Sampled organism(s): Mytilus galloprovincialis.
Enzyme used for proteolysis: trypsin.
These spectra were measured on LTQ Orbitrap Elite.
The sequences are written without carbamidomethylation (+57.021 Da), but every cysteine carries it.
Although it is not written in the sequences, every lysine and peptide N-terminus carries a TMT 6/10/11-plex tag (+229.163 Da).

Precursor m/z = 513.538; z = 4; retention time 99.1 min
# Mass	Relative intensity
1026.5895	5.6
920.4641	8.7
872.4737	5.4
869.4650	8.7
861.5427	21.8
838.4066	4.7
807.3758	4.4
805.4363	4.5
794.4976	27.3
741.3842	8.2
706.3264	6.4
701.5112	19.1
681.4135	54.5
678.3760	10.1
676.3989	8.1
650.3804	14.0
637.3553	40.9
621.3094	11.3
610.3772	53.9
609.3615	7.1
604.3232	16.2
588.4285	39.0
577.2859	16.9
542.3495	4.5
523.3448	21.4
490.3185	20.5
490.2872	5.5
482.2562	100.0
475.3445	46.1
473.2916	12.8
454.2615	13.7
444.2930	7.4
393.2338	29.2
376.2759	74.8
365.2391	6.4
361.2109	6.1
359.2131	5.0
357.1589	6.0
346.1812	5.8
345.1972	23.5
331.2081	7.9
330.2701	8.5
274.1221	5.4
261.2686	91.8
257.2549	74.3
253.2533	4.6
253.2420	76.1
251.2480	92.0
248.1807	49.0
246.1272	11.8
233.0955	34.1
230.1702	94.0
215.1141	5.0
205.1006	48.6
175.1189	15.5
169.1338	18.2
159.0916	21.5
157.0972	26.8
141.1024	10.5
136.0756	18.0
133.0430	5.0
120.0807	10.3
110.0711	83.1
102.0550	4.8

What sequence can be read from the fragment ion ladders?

The neutral mass calculated from the precursor m/z 513.538 and charge 4+ is 2050.123 Da.

y-ion series, C-terminus onward, starting at 19.018 (water plus a proton):
y1 376.2759: +357.2581 = K(+229.16)
y2 490.3185: +114.0426 = N
y3 676.3989: +186.0804 = W
y4 805.4363: +129.0374 = E
y5 920.4641: +115.0278 = D
Gap from the last y ion to MH+: 1130.67 = residues not identified by this step

b ladder as read from the N-terminus, with a proton (1.007) as the base:
b1 393.2338: +392.2265 = Y with the terminal +229.16
b2 490.2872: +97.0534 = P
b3 637.3553: +147.0681 = F

Between the cleavages of b 637.3553 and y 920.4641, by the precursor mass: 494.32 = a gap consistent with H + K(+229.16)

Partial sequence: YPF[494.32 Da]DEWNK.

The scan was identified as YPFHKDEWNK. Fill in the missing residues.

HK[TMT6plex] accounts for the 494.32 gap (calc. 494.317).
Calculated mass 2050.124 Da; observed 2050.123 Da.

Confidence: 99%
Peak identities: 376.2759 -> y1; 490.3185 -> y2; 676.3989 -> y3; 805.4363 -> y4; 920.4641 -> y5; 393.2338 -> b1; 490.2872 -> b2; 637.3553 -> b3; 473.2916 -> y2-NH3; 365.2391 -> a1; 609.3615 -> a3; 102.0550 -> E immonium; 110.0711 -> H immonium; 120.0807 -> F immonium; 136.0756 -> Y immonium; 159.0916 -> W immonium; 230.1702 -> tag ion